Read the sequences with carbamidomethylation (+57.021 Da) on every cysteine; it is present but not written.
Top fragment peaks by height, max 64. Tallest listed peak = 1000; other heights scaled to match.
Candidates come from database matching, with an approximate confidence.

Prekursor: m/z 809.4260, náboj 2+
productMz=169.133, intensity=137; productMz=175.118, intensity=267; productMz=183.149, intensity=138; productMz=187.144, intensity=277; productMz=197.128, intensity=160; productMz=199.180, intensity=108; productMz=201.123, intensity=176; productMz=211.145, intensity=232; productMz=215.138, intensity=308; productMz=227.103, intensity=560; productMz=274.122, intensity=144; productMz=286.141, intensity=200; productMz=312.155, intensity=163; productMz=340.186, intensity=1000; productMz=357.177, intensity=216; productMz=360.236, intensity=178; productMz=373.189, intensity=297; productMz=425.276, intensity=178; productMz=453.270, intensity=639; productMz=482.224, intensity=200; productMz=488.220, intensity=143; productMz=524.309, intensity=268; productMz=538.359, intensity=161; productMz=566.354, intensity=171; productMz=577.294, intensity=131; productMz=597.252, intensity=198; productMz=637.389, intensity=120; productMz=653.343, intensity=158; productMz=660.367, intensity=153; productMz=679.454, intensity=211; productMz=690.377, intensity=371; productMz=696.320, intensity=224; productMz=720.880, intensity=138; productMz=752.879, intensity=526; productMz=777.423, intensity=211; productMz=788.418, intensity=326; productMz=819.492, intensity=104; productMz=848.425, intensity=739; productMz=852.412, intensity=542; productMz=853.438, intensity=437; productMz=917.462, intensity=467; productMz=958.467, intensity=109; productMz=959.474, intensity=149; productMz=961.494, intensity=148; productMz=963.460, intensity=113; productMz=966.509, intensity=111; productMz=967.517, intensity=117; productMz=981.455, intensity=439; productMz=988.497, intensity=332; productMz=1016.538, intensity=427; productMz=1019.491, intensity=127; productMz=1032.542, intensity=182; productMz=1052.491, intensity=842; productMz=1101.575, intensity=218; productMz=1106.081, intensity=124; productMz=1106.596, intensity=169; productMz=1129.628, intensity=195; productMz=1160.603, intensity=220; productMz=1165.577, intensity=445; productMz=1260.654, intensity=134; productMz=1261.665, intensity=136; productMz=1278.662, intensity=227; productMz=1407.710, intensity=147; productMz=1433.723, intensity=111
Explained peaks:
y4 482.224
y5 +D 597.252
y6 +V 696.320
y8 +GV 852.412
y9 +E 981.455
y10 +A 1052.491
y11 +L 1165.577
y12 +L 1278.662
y13 +E 1407.710
y14^2+ +P 752.879
b2 +IP 211.145
b3 +E 340.186
b4 +L 453.270
b5 +L 566.354
b6 +A 637.389
y8-CH4SO 788.418
y9-CH4SO 917.462
y10-CH4SO 988.497
y11-CH4SO 1101.575
y12-H2O 1260.654
y14-CH4SO^2+ 720.880
a2 183.149
a4 425.276
a5 538.359
precursor-CH4SO^2+ 777.423
int EGV 286.141
int AEGV 357.177
int PELLA 524.309
y12-H2O 13C 1261.665
Likeliest peptide: IPELLAEGVVDSM(ox)TK
Assignment confidence: 0.99
Error: +2.7 ppm; Explained intensity: 55%; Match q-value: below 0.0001; Protein: Leukocyte elastase inhibitor (Serpinb1, G3GWX6); Measured neutral mass: 1616.837 Da; Residues the ladder does not order: G8-V9, S12-K15

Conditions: Organism(s): Cricetulus griseus. Conditions of this sample: strain: CHO-K1 (monoclonal antibody producing); material: cells; medium: SFM-II; treatment: 37 °C (no shift). Proteolysis: trypsin. MS/MS on Orbitrap Eclipse, fragmentation by HCD.